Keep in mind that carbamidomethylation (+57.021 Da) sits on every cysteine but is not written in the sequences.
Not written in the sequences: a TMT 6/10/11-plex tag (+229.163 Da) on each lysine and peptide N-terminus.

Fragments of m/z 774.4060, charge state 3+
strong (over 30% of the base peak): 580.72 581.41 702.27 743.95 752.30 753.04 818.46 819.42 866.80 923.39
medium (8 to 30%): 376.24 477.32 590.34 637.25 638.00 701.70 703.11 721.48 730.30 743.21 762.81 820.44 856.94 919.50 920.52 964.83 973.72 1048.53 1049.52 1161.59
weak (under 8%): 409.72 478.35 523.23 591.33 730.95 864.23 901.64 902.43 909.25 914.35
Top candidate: MDDHGFLDIETPMLTK
Chance of being right: 99%
Modifications: only the fixed ones | Elemental formula: C97[13C]8H167N21[15N]2O31S2 | Precursor error: +4.9 ppm | Intensity explained: 64% | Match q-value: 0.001 | Protein's organism: Escherichia coli | Measured neutral mass: 2320.196 Da | Cleavage: one end was not made by the enzyme
Peak labels:
m/z 818.46: y5
m/z 752.30: b11²⁺
m/z 819.42: y5+i
m/z 702.27: b10²⁺
m/z 923.39: y14²⁺ or b14²⁺
m/z 580.72: b8²⁺
m/z 581.41: y8²⁺
m/z 866.80: b13²⁺
m/z 919.50: y6
m/z 477.32: y2
m/z 856.94: y13-H2O²⁺
m/z 637.25: b9²⁺
m/z 1048.53: y7
m/z 920.52: y6+i
m/z 590.34: y3
m/z 1049.52: y7+i
m/z 721.48: y4
m/z 973.72: b15²⁺
m/z 376.24: y1
m/z 1161.59: y8
m/z 901.64: y6-H2O
m/z 523.23: b7²⁺
m/z 409.72: y5²⁺
m/z 478.35: y2+i

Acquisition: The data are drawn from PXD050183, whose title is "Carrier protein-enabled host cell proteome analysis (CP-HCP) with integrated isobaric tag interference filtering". This sample is of Escherichia coli origin. Sample details: strain: DH5-alpha; material: cell lysate digest; medium: LB broth. Proteins were subjected to digestion with trypsin. Instrument used: Orbitrap Fusion. Fragmentation used: CID. Expect fragment mass errors of up to 0.5 m/z.